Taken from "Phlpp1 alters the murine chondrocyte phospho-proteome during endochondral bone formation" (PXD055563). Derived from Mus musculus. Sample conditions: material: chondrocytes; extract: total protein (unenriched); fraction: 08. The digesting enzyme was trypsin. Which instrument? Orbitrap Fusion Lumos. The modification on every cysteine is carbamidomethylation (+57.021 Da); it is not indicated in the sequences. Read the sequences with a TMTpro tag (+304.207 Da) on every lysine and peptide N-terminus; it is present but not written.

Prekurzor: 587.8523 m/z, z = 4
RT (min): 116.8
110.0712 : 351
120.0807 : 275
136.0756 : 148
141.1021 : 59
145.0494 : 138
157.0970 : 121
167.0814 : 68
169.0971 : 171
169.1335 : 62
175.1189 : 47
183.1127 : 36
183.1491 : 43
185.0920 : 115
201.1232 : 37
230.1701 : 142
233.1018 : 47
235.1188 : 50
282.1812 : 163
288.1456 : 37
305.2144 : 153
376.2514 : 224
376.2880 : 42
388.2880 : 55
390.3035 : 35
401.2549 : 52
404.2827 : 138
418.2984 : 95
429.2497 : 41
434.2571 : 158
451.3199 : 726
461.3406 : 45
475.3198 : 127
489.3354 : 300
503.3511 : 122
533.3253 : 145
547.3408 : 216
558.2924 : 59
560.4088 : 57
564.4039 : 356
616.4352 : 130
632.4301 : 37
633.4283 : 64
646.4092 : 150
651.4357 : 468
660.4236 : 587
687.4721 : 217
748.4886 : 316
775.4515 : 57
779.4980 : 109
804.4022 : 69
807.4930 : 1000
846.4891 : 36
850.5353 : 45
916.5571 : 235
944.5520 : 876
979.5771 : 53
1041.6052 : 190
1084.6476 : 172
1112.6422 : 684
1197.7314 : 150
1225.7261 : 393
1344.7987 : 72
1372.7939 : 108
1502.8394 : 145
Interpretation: ELLFHPALFEVPSLK (prob. 99%)
Formula: C101[13C]14H180N20[15N]4O27 | Calculated monoisotopic mass: 2347.3801 Da | Precursor mass error: +0.0 ppm | From protein: Nuclear receptor-binding protein (Nrbp1, Q99J45) | Position in protein: 320-334 | Protein's organism: Mus musculus | Precursor neutral mass: 2347.380 Da
Matched peaks: 110.0712 [immonium H], 120.0807 [immonium F], 141.1021 [internal-PA-CO], 157.0970 [internal-PS-CO], 167.0814 [internal-PS-H2O], 169.0971 [internal-PA], 183.1127 [internal-SL-H2O], 185.0920 [internal-PS], 201.1232 [internal-SL], 235.1188 [internal-HP], 282.1812 [internal-PAL], 305.2144 [tag ion], 429.2497 [internal-PALF], 434.2571 [b1], 451.3199 [y1], 547.3408 [b2], 558.2924 [internal-PALFE], 564.4039 [y2], 632.4301 [a3], 633.4283 [y3-H2O], 651.4357 [y3], 660.4236 [b3], 748.4886 [y4], 779.4980 [a4], 807.4930 [b4], 916.5571 [a5], 944.5520 [b5], 1041.6052 [b6], 1084.6476 [a7], 1112.6422 [b7], 1197.7314 [a8], 1225.7261 [b8], 1344.7987 [a9], 1372.7939 [b9]